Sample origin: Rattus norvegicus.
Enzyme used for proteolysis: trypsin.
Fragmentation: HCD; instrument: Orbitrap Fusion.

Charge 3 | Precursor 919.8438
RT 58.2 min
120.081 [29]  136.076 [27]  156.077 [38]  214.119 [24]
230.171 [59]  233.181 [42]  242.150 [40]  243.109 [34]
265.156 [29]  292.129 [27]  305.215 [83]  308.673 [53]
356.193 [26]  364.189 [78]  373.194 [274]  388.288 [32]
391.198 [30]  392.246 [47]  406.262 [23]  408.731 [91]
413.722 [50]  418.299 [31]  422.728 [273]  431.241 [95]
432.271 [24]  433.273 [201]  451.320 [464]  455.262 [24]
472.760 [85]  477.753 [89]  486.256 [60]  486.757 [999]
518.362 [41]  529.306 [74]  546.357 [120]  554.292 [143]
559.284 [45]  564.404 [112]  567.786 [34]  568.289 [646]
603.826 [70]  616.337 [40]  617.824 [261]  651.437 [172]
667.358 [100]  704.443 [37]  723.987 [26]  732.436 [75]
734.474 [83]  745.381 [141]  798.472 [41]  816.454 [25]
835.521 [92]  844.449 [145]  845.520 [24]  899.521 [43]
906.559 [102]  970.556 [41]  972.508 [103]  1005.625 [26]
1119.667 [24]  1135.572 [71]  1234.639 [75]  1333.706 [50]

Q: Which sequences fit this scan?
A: (tmtpro)-SHSEVQYVVLQNVATM(ox)SIK(tmtpro) (0.99)

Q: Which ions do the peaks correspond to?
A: 136.076 [imm. Y]; 214.119 [int(NV)]; 242.150 [int(LQ)]; 243.109 [int(QN)]; 265.156 [b2²⁺]; 292.129 [int(QY)]; 305.215 [whole tag]; 308.673 [b3²⁺]; 356.193 [int(LQN)]; 364.189 [b4-H2O²⁺]; 373.194 [b4²⁺]; 391.198 [int(VQY)]; 392.246 [b1]; 413.722 [b5-H2O²⁺]; 422.728 [b5²⁺]; 451.320 [y1]; 455.262 [int(VLQN)]; 477.753 [b6-H2O²⁺]; 486.757 [b6²⁺]; 529.306 [b2]; 559.284 [b7-H2O²⁺]; 564.404 [y2]; 568.289 [b7²⁺]; 616.337 [b3]; 617.824 [b8²⁺]; 651.437 [y3]; 667.358 [b9²⁺]; 734.474 [y4-CH4SO]; 745.381 [b4]; 798.472 [y4]; 816.454 [a5]; 835.521 [y5-CH4SO]; 844.449 [b5]; 899.521 [y5]; 906.559 [y6-CH4SO]; 970.556 [y6]; 972.508 [b6]; 1005.625 [y7-CH4SO]; 1119.667 [y8-CH4SO]; 1135.572 [b7]; 1234.639 [b8]; 1333.706 [b9]

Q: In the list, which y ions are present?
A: y1, y2, y3, y4, y5 and y6.

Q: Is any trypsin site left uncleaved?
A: None were missed.

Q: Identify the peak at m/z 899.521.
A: The ion y5 gives the peak at m/z 899.521; it corresponds to the last 5 residues (TMSIK), charge 1+.